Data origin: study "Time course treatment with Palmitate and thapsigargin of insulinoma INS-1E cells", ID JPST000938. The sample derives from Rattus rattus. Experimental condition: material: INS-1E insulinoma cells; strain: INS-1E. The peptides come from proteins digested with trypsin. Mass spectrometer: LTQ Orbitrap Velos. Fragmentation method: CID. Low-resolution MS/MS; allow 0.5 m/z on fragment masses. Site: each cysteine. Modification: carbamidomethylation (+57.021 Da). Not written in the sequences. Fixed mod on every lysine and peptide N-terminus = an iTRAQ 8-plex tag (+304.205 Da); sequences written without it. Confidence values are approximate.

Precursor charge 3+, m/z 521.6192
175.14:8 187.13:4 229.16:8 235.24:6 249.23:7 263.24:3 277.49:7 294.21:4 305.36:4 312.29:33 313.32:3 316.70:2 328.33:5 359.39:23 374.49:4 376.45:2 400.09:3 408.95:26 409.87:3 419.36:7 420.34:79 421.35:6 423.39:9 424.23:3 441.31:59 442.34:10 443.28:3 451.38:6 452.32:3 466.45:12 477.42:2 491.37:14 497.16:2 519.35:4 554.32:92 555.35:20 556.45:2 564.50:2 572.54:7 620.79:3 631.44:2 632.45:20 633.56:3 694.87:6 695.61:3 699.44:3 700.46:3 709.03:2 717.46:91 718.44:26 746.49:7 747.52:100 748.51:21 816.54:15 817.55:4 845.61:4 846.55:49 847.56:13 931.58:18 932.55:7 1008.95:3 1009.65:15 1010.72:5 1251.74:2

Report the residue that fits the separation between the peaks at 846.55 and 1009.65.
Observed 163.10, residue mass 163.06, matched to tyrosine (Y).

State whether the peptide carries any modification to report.
No, there is none to report.

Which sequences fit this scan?
DVLDVYIEHR
Probability: 99%
Lower-ranked matches: none found

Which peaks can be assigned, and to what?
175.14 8 y1
187.13 4 none
229.16 8 none
235.24 6 none
249.23 7 none
263.24 3 none
277.49 7 none
294.21 4 y2-H2O
305.36 4 none
312.29 33 y2
313.32 3 none
316.70 2 none
328.33 5 none
359.39 23 y5²⁺
374.49 4 none
376.45 2 none
400.09 3 none
408.95 26 y6²⁺
409.87 3 none
419.36 7 none
420.34 79 b1
421.35 6 b1 M+1
423.39 9 y3-H2O
424.23 3 y3-H2O M+1
441.31 59 y3
442.34 10 y3 M+1
443.28 3 none
451.38 6 none
452.32 3 none
466.45 12 y7²⁺
477.42 2 none
491.37 14 a2
497.16 2 none
519.35 4 b2
554.32 92 y4
555.35 20 y4 M+1
556.45 2 none
564.50 2 none
572.54 7 y9²⁺
620.79 3 none
631.44 2 none
632.45 20 b3
633.56 3 b3 M+1
694.87 6 b9²⁺
695.61 3 none
699.44 3 y5-H2O
700.46 3 none
709.03 2 none
717.46 91 y5
718.44 26 y5 M+1
746.49 7 none
747.52 100 b4
748.51 21 b4 M+1
816.54 15 y6
817.55 4 y6 M+1
845.61 4 none
846.55 49 b5
847.56 13 b5 M+1
931.58 18 y7
932.55 7 y7 M+1
1008.95 3 none
1009.65 15 b6
1010.72 5 b6 M+1
1251.74 2 b8

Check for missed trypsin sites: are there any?
No, none.